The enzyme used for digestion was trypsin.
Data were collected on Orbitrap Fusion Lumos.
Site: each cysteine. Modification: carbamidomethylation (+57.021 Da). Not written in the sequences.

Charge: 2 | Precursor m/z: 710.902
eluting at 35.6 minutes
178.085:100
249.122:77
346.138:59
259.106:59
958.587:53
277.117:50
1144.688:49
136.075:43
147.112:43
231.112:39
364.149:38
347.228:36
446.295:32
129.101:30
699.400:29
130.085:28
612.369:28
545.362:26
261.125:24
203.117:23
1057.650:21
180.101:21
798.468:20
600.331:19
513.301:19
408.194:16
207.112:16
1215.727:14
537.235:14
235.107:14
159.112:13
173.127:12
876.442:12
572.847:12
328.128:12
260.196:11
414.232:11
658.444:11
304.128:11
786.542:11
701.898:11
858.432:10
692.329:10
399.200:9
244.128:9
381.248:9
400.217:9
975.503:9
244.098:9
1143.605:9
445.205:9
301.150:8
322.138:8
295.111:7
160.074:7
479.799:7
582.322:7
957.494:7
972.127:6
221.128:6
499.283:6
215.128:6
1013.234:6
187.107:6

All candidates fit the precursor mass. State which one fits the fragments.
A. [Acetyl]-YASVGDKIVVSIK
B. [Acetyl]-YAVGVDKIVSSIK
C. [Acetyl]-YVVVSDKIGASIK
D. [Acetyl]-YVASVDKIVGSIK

It is A, [Acetyl]-YASVGDKIVVSIK. How many b and y ions does each candidate match? 17 for A, 7 for B, 4 for C and 6 for D.

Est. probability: 85%
Peaks accounted for: {"y1-H2O": 129.10, "y1-NH3": 130.09, "immonium Y": 136.08, "y1": 147.11, "SV-CO internal": 159.11, "a1": 178.09, "SV internal": 187.11, "DK internal": 244.13, "a2": 249.12, "b2-H2O": 259.11, "y2": 260.20, "b2": 277.12, "GDK internal": 301.15, "b3-H2O": 346.14, "y3": 347.23, "b3": 364.15, "VGDK internal": 400.22, "GDKI internal": 414.23, "b4-H2O": 445.21, "y4": 446.30, "y9^2": 479.80, "y5": 545.36, "y11^2": 572.85, "y6": 658.44, "parent-H2O^2": 701.90, "y7": 786.54, "b8-H2O": 858.43, "b8": 876.44, "b9-H2O": 957.49, "y9": 958.59, "b9": 975.50, "y10": 1057.65, "b11-H2O": 1143.61, "y11": 1144.69, "y12": 1215.73}